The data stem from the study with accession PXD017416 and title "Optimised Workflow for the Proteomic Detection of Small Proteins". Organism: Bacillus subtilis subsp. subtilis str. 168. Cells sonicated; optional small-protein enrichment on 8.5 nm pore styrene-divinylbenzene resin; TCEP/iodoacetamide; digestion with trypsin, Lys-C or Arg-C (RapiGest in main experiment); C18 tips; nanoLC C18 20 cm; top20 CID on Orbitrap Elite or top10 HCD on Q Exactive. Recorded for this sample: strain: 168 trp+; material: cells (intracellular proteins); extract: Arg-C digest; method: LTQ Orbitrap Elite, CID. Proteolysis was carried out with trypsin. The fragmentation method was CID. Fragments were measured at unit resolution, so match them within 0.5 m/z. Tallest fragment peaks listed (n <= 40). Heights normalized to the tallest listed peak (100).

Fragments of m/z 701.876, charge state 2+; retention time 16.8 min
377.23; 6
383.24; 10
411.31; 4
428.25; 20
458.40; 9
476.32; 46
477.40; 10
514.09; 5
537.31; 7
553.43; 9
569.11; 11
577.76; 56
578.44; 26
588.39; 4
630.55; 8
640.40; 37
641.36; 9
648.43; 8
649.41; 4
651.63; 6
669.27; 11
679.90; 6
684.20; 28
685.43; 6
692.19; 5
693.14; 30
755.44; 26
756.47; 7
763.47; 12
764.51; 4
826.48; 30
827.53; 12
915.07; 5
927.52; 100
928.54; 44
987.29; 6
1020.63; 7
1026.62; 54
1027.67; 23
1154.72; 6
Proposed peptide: TFKVTADSGIHAR
Confidence in the match: 99%
Modifications: none
Molecular formula: C61H99N19O19
Monoisotopic mass: 1401.7365 Da
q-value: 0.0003
Observed mass: 1401.737 Da
Residues the ladder does not order: G9-I10, H11-R13
Annotated peaks: y3 383.24, y5 553.43, y6 640.40, y7 755.44, y8 826.48, y9 927.52, y10 1026.62, y10^2 514.09, y11 1154.72, y11^2 577.76, y12^2 651.63, b3 377.23, b4 476.32, b6 648.43, b7 763.47, b10 1020.63, y11-H2O^2 569.11, b4-H2O 458.40, b6-H2O 630.55, precursor-H2O^2 693.14, b4 13C 477.40, y6 13C 641.36, b6 13C 649.41, y7 13C 756.47, b7 13C 764.51, y8 13C 827.53, y9 13C 928.54, y10 13C 1027.67